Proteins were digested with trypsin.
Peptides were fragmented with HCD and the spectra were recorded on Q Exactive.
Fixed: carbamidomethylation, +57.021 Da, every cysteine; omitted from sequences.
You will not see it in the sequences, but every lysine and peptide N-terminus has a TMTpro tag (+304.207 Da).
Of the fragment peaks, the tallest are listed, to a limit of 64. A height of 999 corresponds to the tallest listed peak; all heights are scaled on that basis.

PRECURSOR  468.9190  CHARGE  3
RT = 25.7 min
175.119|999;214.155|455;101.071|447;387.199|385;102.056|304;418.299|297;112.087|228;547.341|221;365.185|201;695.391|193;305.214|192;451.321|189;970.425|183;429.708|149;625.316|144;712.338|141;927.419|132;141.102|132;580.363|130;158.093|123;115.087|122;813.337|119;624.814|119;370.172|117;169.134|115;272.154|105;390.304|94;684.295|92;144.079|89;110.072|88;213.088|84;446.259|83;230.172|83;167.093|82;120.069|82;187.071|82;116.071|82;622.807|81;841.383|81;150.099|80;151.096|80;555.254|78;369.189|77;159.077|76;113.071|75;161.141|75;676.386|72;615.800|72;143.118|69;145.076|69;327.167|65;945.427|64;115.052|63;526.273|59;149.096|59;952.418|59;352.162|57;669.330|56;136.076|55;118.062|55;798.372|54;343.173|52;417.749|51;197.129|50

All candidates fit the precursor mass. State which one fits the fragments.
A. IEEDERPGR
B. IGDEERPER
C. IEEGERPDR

Result: C, IEEGERPDR. The number of matched b and y ions is 6 for A, 2 for B and 8 for C.

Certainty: high, 99%
Explained peaks: 175.119 y1 +R, 387.199 y3 +PD, 272.154 y4^2+ +R, 365.185 y6^2+ +GE, 429.708 y7^2+ +E, 418.299 b1 +I, 547.341 b2 +E, 676.386 b3 +E, 158.093 y1-NH3, 369.189 y3-H2O, 370.172 y3-NH3, 526.273 y4-NH3, 712.338 y6-NH3, 841.383 y7-NH3, 970.425 y8-NH3, 390.304 a1, 343.173 internal-GER, 102.056 imm. E, 112.087 imm. R-NH3, 305.214 tag ion